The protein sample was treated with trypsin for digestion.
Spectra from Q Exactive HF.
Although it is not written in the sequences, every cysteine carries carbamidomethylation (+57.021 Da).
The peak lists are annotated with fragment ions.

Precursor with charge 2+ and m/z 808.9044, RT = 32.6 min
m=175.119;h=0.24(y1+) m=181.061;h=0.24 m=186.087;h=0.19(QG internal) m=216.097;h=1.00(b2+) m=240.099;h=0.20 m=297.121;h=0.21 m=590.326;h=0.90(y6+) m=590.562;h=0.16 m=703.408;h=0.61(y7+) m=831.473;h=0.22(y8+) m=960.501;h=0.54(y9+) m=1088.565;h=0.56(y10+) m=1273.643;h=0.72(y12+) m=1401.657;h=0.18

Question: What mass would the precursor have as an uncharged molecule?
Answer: Evaluating 2 × (m/z − 1.00728) gives 1615.794 Da.

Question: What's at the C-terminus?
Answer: Arginine, i.e. R.

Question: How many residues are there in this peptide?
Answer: A total of 15 residues.

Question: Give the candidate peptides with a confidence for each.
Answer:
1. SQQGQQEQLGSSLAR [99%]

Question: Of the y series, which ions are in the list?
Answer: y1, y6, y7, y8, y9, y10 and y12.

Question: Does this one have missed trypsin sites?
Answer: No, none.

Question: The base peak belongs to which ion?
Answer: mz=216.097; ion=b2+; description=the first 2 residues (SQ), charge 1+